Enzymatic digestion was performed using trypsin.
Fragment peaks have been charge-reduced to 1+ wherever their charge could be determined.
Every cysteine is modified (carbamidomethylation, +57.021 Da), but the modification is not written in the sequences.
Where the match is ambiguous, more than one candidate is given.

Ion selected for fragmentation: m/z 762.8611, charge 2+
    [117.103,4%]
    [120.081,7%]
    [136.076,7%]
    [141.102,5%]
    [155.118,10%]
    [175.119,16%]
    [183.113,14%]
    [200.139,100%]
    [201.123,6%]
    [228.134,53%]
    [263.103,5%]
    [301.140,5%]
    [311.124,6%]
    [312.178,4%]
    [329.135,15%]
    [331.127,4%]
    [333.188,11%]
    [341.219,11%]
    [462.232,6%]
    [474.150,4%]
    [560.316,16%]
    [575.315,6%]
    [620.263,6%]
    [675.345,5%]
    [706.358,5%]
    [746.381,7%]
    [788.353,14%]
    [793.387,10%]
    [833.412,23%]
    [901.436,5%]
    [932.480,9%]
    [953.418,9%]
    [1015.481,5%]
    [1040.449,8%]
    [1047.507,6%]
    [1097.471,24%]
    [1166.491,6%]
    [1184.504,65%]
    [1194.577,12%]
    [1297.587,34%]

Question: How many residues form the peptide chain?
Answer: The peptide is 14 residues long.

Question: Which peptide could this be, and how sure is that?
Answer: {"NIISGSCSMLESAR": "very strong"}

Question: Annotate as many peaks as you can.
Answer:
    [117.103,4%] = none
    [120.081,7%] = none
    [136.076,7%] = none
    [141.102,5%] = none
    [155.118,10%] = none
    [175.119,16%] = y1
    [183.113,14%] = internal-IS-H2O
    [200.139,100%] = a2
    [201.123,6%] = internal-IS
    [228.134,53%] = b2
    [263.103,5%] = none
    [301.140,5%] = none
    [311.124,6%] = none
    [312.178,4%] = none
    [329.135,15%] = none
    [331.127,4%] = none
    [333.188,11%] = y3
    [341.219,11%] = b3
    [462.232,6%] = y4
    [474.150,4%] = none
    [560.316,16%] = none
    [575.315,6%] = y5
    [620.263,6%] = none
    [675.345,5%] = none
    [706.358,5%] = y6
    [746.381,7%] = none
    [788.353,14%] = none
    [793.387,10%] = y7
    [833.412,23%] = none
    [901.436,5%] = none
    [932.480,9%] = none
    [953.418,9%] = y8
    [1015.481,5%] = none
    [1040.449,8%] = y9
    [1047.507,6%] = none
    [1097.471,24%] = y10
    [1166.491,6%] = y11-H2O
    [1184.504,65%] = y11
    [1194.577,12%] = none
    [1297.587,34%] = y12